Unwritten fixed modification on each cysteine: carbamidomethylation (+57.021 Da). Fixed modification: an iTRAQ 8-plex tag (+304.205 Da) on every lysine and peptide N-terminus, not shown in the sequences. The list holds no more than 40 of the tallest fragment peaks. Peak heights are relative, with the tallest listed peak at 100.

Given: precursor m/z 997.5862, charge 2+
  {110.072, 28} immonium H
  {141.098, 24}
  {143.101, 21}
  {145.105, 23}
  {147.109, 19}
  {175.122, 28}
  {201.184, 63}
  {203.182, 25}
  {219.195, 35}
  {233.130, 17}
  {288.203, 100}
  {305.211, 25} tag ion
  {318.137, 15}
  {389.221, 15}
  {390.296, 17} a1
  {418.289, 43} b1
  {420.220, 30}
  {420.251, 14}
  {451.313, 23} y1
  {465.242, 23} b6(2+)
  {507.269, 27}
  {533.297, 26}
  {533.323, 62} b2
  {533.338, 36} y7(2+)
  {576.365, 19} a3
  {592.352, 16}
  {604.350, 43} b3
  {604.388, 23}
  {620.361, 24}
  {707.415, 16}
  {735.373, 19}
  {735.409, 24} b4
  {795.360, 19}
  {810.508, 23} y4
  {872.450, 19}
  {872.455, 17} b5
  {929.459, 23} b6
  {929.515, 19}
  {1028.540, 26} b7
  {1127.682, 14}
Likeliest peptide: IDAMHGVVGPYVK
Reliability: near certain
Also possible: none close
PTMs: only the fixed ones
Chemical formula: C77[13C]14H148N22[15N]2O23S
Error: +14.9 ppm
Intensity explained: 40%
Bond coverage: 9 of 12
From protein: Phosphoglucomutase-1 (Pgm1, P38652)
Taxon: Rattus norvegicus
Observed mass: 1993.158 Da
Stretches of unproven order: V8-G9, P10-V12

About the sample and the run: The sample was taken from Rattus norvegicus. Conditions of this sample: strain: Sprague-Dawley; material: whole brain tissue; time: 24 h after surgery; mixed groups: cecal ligation and puncture sepsis and sham surgery. Protease: trypsin. Instrument of acquisition: TripleTOF 5600.